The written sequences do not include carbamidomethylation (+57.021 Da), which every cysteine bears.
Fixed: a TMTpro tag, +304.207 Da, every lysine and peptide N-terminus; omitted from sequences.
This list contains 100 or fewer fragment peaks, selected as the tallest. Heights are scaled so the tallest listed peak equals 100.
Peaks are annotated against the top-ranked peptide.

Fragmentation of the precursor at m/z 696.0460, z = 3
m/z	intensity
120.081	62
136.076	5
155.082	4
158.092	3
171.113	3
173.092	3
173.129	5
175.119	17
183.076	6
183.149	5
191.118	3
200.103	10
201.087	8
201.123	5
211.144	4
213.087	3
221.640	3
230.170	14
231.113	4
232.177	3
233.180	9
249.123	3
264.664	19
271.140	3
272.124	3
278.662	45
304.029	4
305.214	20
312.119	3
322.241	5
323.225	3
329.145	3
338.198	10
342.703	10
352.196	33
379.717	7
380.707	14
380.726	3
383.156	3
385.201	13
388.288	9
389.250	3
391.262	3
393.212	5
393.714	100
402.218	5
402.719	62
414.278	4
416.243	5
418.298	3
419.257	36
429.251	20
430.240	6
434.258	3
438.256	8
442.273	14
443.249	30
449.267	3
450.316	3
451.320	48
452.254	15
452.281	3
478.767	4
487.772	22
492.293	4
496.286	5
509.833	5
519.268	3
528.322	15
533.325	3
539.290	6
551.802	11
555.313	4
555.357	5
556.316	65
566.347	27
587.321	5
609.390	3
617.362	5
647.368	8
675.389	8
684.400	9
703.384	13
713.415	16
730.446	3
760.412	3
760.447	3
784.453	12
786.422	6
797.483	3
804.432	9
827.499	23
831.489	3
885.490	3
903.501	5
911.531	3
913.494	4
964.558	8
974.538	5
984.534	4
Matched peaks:
  451.320 y(1)
  566.347 y(2)
  713.415 y(3)
  784.453 y(4)
  913.494 y(5)
  984.534 y(6)
  419.257 b(1)
  556.316 b(2)
  278.662 b(2)^2
  703.384 b(3)
  352.196 b(3)^2
  804.432 b(4)
  402.719 b(4)^2
  903.501 b(5)
  452.254 b(5)^2
  974.538 b(6)
  487.772 b(6)^2
  551.802 b(7)^2
  587.321 b(8)^2
  539.290 b(2)-17
  786.422 b(4)-18
  393.714 b(4)-18^2
  885.490 b(5)-18
  443.249 b(5)-18^2
  478.767 b(6)-18^2
  391.262 a(1)
  528.322 a(2)
  675.389 a(3)
  171.113 internal-VA
  173.092 internal-AE-28
  173.129 internal-TV-28
  183.076 internal-AE-18
  200.103 internal-AQ
  201.087 internal-AE
  201.123 internal-TV
  231.113 internal-FT-18
  249.123 internal-FT
  271.140 internal-AQA
  272.124 internal-AEA
  329.145 internal-QAE
  120.081 imm F
  305.214 whole tag
Call: NHFTVAQAEAFDK, 99%
Modifications: only the fixed ones
Monoisotopic mass: 2085.1140 Da
Intensity explained: 68%
Backbone bonds with an ion: 12 of 12
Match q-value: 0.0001
Likely interfering peptide: HLEINPDHPIVETLR [z=3] - y(1) 175.119, y(3) 389.250, b(2) 555.357, y(5) 617.362, b(3) 684.400, y(6) 730.446, b(4) 797.483, y(7) 827.499, b(5) 911.531, y(8) 964.558

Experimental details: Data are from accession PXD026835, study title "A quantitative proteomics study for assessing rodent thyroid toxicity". Sample from Rattus norvegicus. Sample details: strain: Wistar (RjHan:WI), male; material: liver; fraction: 2. Peptides were produced with trypsin as the protease. These are HCD spectra acquired on Q Exactive HF.